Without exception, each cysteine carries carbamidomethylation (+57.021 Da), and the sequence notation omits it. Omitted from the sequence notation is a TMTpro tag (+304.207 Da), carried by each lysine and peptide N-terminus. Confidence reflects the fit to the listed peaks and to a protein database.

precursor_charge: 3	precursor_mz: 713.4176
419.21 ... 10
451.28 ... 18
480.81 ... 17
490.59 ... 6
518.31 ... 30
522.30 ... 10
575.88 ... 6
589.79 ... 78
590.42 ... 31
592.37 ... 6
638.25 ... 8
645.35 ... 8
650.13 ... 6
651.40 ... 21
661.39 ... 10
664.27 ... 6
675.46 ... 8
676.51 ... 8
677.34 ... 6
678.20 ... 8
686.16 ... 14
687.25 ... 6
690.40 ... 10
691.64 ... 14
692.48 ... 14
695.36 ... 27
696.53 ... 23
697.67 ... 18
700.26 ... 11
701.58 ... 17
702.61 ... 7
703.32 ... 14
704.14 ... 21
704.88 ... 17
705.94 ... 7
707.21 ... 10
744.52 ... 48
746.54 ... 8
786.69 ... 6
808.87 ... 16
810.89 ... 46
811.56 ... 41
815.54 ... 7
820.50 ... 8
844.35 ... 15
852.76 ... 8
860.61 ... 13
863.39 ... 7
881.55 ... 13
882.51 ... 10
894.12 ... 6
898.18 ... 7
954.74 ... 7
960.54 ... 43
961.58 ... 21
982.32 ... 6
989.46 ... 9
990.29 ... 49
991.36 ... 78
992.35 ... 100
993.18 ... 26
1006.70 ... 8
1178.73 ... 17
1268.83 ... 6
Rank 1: NVPMKPPDEAK
Certainty: confident, 99%
Other candidates: none close
Molecular formula: C77[13C]21H163N17[15N]6O26S | Theoretical neutral mass: 2137.2387 Da | Precursor mass error: -3.6 ppm | Explained intensity: 36% | Backbone bonds with an ion: 8 of 10 | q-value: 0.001 | Protein match: Bromodomain-containing protein 9 (BRD9, Q9H8M2) | Measured neutral mass: 2137.231 Da | Order not fixed by the main ion series: P3-M4, P7-D8
Assignments: 419.21: b1; 451.28: y1; 480.81: y6^2+; 518.31: b2; 522.30: y2; 589.79: b5^2+; 651.40: y3; 744.52: b8^2+; 746.54: b4; 808.87: b9^2+; 810.89: y9^2+; 844.35: b10^2+; 860.61: y10^2+; 863.39: y5; 960.54: y6; 961.58: y6 M+1; 1178.73: b5

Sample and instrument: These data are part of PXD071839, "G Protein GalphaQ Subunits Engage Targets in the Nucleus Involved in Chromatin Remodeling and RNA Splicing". Species: Homo sapiens. Experimental condition: strain: HEK293A; material: cells; extract: streptavidin pulldown of biotinylated proteins; multiplexed conditions: Galphaq(Q209L)-TurboID, Galphaq(wild type)-TurboID, TurboID-CaaX control. The digestion used trypsin. How were the spectra acquired? On Orbitrap Fusion, using CID. The fragment scans are low resolution (about ±0.5 m/z).